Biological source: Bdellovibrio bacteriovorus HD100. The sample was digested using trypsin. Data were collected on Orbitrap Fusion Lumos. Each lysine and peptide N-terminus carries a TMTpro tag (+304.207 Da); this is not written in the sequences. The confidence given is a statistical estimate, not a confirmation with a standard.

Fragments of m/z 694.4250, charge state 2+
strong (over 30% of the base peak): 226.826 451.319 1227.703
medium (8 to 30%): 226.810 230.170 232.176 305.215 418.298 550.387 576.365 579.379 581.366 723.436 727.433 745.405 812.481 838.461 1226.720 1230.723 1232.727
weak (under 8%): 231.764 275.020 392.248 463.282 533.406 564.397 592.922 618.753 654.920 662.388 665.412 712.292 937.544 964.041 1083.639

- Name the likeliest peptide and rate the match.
  SALFDVK [near certain]

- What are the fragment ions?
  305.22 cleaved tag, 392.25 b1, 451.32 y1, 463.28 b2, 550.39 y2, 576.37 b3, 665.41 y3, 723.44 b4, 812.48 y4, 838.46 b5

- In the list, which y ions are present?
  y1, y2, y3 and y4.

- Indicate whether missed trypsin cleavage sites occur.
  Count: 0.

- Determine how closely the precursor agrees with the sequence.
  Using the theoretical m/z of 694.4257, one obtains an error of -1.0 ppm.

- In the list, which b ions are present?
  b1, b2, b3, b4 and b5.